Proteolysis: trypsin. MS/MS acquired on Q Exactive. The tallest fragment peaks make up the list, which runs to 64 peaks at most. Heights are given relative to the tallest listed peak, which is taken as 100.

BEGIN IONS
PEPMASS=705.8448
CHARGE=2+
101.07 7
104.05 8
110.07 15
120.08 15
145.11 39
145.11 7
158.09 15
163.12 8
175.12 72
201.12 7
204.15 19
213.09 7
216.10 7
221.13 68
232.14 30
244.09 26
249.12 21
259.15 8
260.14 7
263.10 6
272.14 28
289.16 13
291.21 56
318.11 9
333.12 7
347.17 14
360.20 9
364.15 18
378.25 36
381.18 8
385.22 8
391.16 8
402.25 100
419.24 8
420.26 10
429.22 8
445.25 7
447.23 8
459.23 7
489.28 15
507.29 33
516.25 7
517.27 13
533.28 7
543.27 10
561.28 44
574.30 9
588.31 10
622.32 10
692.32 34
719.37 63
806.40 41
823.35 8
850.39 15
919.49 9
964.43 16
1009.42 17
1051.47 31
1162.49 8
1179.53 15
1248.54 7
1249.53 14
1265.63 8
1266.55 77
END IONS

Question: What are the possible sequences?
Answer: TFDQLSPDESK(+144.10)
Probability correct: 99%

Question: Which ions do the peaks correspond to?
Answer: 221.13 (a2) | 719.37 (y5) | 291.21 (y1) | 806.40 (y6) | 145.11 (intact tag) | 378.25 (y2) | 507.29 (y3) | 249.12 (b2) | 364.15 (b3) | 120.08 (immonium F) | 489.28 (y3-H2O) | 622.32 (y4) | 919.49 (y7) | 391.16 (FDQ internal) | 101.07 (immonium Q)

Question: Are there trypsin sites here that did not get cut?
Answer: It has none.

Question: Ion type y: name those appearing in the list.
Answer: y1, y2, y3, y4, y5, y6 and y7.